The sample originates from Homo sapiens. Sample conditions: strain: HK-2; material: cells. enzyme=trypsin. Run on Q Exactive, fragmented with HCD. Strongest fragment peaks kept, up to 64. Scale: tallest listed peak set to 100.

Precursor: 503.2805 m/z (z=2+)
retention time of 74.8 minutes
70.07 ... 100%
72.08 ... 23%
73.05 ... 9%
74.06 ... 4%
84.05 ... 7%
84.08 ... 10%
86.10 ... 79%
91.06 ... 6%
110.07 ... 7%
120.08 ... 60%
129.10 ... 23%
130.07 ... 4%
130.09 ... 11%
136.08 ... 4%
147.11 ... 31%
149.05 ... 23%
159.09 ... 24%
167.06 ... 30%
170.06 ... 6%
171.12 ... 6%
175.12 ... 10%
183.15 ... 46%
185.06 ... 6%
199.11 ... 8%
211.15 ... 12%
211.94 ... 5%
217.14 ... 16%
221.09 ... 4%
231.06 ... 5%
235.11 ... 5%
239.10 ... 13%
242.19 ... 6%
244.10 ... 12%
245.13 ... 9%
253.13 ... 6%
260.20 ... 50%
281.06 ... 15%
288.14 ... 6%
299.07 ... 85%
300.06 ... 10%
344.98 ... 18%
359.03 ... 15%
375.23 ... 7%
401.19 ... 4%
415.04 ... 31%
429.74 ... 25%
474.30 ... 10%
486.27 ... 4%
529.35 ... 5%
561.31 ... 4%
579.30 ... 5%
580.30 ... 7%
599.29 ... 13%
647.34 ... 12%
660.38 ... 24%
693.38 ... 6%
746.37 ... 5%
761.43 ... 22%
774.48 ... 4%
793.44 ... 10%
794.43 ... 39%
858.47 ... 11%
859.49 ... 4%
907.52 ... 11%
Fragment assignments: y(1) +K 147.11 | y(2) +L 260.20 | y(3) +D 375.23 | y(4) +V 474.30 | y(5) +W 660.38 | y(6) +T 761.43 | y(7) +P 858.47 | y(7)++ 429.74 | b(2) +FP 245.13 | b(6) 746.37 | y(1)-H2O 129.10 | y(1)-NH3 130.09 | y(2)-H2O 242.19 | a(2) 217.14 | internal PT-CO 171.12 | internal PT 199.11 | internal TW 288.14 | internal PTWVD 599.29 | imm. P 70.07 | imm. V 72.08 | imm. T 74.06 | imm. K-NH3 84.08 | imm. L/I 86.10 | imm. F 120.08 | imm. W 159.09
Candidate: FPTWVDLK
Posterior probability: 99%
Formula: C50H72N10O12
Monoisotopic mass: 1004.5331 Da
Precursor mass error: +13.2 ppm
Cleavages seen: 7 of 7
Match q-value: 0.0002
From protein: ATP-dependent RNA helicase DDX1 (DDX1, Q92499)
Taxon: Homo sapiens
Stretches of unproven order: none